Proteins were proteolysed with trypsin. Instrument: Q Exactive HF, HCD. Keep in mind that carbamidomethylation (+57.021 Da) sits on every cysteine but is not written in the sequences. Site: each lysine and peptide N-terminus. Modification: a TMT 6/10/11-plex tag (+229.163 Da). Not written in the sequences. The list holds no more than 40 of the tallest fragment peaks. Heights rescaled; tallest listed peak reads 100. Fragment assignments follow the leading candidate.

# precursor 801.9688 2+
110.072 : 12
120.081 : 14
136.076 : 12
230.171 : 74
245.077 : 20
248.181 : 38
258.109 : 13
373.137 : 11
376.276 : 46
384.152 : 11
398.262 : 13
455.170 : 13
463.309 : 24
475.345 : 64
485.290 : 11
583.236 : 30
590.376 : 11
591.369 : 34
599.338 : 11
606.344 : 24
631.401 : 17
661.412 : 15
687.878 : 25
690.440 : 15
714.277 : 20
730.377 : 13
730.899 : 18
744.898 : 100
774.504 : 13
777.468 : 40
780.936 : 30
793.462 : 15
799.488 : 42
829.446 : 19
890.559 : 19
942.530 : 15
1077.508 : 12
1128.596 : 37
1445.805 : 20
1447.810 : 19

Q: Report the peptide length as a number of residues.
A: 11 residues in total.

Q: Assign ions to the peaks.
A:
- 376.28: y1
- 475.35: y2
- 590.38: y3
- 661.41: y4
- 398.26: b2
- 485.29: b3
- 599.34: b4
- 730.38: b5
- 829.45: b6
- 942.53: b7
- 1128.60: b9
- 793.46: prec-NH3++
- 230.17: cleaved tag

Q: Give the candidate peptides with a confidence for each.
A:
1. PASNMVIADVK | 0.99